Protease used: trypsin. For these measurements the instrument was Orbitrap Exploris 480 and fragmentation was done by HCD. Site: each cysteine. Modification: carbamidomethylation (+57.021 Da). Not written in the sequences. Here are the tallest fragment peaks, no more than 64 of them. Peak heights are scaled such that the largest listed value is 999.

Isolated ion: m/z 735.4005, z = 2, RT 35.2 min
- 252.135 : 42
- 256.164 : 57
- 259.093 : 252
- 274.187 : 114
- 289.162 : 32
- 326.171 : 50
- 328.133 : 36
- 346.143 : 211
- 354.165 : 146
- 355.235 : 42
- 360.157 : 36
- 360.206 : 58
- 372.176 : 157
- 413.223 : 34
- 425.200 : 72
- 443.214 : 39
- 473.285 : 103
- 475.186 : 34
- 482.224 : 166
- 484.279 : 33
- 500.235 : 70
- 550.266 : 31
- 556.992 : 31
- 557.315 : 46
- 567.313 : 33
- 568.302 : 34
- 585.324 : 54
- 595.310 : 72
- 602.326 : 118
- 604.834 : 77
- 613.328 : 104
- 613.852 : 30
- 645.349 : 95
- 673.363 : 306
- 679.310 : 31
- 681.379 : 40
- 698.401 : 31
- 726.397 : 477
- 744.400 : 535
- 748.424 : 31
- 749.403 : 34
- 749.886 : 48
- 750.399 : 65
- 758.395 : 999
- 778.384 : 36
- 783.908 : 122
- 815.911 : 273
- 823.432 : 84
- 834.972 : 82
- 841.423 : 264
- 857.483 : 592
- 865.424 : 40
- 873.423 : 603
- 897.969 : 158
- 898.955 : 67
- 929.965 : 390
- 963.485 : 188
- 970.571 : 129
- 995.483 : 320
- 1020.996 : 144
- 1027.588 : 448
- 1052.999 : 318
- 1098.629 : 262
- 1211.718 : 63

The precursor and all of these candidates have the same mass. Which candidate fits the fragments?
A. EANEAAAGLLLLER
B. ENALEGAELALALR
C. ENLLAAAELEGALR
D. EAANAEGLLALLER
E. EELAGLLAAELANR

E, peptide EELAGLLAAELANR. Totals of matched b and y ions: 0 for A, 1 for B, 2 for C, 0 for D and 15 for E.

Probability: 0.99
What each peak is:
mz,ion
289.162,y2
473.285,y4
602.326,y5
673.363,y6
744.400,y7
857.483,y8
970.571,y9
1027.588,y10
1098.629,y11
1211.718,y12
259.093,b2
372.176,b3
443.214,b4
500.235,b5
726.397,b7
354.165,b3-H2O
425.200,b4-H2O
482.224,b5-H2O
595.310,b6-H2O
256.164,int(LAA)
355.235,int(LAGL)